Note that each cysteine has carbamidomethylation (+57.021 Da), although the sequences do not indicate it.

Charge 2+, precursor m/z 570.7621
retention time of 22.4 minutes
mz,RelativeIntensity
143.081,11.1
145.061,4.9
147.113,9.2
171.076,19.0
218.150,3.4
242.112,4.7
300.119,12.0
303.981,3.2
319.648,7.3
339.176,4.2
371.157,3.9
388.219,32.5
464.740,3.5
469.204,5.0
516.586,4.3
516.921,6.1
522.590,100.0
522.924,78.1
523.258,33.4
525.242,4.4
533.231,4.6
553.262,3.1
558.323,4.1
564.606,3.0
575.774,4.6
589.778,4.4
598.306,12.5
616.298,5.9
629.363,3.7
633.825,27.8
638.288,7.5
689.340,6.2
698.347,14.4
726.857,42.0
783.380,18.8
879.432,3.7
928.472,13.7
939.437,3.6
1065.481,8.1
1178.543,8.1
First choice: SNGDTIDYQK [probable]
PTMs: none
Precursor mass error: +0.1 ppm
Share of listed intensity explained: 3%
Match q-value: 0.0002
Annotated peaks: 147.11: y(1); 553.26: y(4); 939.44: y(8)

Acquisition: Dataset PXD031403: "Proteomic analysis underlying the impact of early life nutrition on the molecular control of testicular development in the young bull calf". The sample comes from Bos taurus. Protease for the digest: trypsin. The instrument in this experiment was Q Exactive; ions were fragmented by HCD.